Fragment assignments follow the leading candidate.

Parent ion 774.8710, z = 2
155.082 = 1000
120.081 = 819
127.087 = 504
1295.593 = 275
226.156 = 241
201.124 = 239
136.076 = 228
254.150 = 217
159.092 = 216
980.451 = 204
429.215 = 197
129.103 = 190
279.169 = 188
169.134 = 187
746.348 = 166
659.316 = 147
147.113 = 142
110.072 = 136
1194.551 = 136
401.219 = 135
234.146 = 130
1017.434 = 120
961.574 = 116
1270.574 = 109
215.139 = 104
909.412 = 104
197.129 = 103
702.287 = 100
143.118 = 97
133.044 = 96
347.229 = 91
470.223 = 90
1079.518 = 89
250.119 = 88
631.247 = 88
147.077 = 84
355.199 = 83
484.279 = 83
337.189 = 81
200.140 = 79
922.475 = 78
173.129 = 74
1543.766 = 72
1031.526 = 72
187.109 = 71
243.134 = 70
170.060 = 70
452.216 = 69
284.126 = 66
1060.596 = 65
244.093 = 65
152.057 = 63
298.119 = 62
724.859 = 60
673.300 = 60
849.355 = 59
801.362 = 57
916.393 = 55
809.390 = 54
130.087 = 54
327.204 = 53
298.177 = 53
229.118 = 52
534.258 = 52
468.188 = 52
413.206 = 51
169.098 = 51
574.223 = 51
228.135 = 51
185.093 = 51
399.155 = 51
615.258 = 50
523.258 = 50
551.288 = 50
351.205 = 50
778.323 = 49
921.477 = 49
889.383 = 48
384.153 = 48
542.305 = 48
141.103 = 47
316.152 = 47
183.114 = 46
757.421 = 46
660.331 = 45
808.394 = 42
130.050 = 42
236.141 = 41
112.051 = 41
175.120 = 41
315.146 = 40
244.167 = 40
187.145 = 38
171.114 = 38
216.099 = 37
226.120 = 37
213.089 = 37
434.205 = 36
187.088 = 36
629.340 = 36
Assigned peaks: 279.169 is y2, 659.316 is y6, 746.348 is y7, 909.412 is y8, 980.451 is y9, 1079.518 is y10, 1194.551 is y11, 1295.593 is y12, 155.082 is b2, 254.150 is b3, 355.199 is b4, 470.223 is b5, 1270.574 is b13, 236.141 is b3-H2O, 337.189 is b4-H2O, 452.216 is b5-H2O, 551.288 is b6-H2O, 127.087 is a2, 226.156 is a3, 327.204 is a4, 143.118 is internal-VA-CO, 169.134 is internal-PV-CO, 171.114 is internal-VA, 173.129 is internal-VT-CO, 183.114 is internal-VT-H2O, 197.129 is internal-PV, 201.124 is internal-VT, 244.093 is internal-DGA, 298.177 is internal-PVT, 316.152 is internal-VTD, 413.206 is internal-PVTD, 110.072 is imm. H, 120.081 is imm. F, 136.076 is imm. Y
Top hit: GPVTDVAYSHDGAFL
Chance of being right: 0.99
Calculated monoisotopic mass: 1547.7256 Da
Precursor error: +1.2 ppm
Matched intensity: 57%
Cleavages seen: 9 of 14
Protein's organism: Mus musculus
Specificity: one end was not made by the enzyme

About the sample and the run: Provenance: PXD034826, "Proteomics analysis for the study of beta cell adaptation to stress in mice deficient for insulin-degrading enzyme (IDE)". The sample analysed here came from Mus musculus. Islets (~100 per mouse) lysed in RIPA, ethanol-precipitated, reduced/alkylated (TCEP/CAA), trypsin digested; nanoLC on 50 cm C18 column, 180 min gradient, Q Exactive Plus, top-10 data-dependent HCD, triplicate injections. Experimental condition: strain: NOD; material: pancreatic islets. The peptides result from digestion with trypsin. Where isotope peaks gave a fragment's charge, it was converted to its singly charged m/z.